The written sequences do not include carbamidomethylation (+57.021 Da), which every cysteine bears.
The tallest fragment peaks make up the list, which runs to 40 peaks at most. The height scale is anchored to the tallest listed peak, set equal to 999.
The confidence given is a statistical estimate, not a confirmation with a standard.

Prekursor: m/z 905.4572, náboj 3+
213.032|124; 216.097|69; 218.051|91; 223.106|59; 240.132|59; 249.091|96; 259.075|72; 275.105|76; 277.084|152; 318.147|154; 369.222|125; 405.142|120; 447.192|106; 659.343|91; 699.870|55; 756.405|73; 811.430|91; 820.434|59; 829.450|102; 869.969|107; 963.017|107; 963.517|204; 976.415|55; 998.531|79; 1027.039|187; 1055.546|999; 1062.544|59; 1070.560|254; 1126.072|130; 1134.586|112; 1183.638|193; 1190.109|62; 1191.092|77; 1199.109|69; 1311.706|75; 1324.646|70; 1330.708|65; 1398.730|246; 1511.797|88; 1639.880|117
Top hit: AVM(+15.99)EQSGAWVQLSQKPEGINLQER
Posterior probability: 99%
Could also be: n/a
Elemental formula: C116H188N34O39S
Calculated mass: 2713.3494 Da
Bond coverage: 15 of 23
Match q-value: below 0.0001
Species: Danio rerio
Measured neutral mass: 2713.350 Da
Annotated peaks:
y9 1055.546
y19++ 1070.560
y12 1398.730
y16++ isotope 963.517
y10 1183.638
y18++ 1027.039
b3 318.147
int. M(+15.99)E 277.084
y20-NH3++ 1126.072
int. M(+15.99)EQ 405.142
y14 1639.880
y20++ 1134.586
y16++ 963.017
y15++ 869.969
b4 447.192
y7 829.450
int. M(+15.99)E-CO 249.091
y7-H2O 811.430
y5 659.343
y13 1511.797
y17++ 998.531
y11 1311.706
y13++ 756.405
int. M(+15.99)E-H2O 259.075
int. QS 216.097
y21++ 1199.109
y21-H2O++ 1190.109
y14++ 820.434
y12++ 699.870
b9 976.415

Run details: The sample was sourced from Danio rerio. Sample details: material: whole brain homogenate. Enzymatic digestion was performed using trypsin. The experiment used Q Exactive as its mass spectrometer.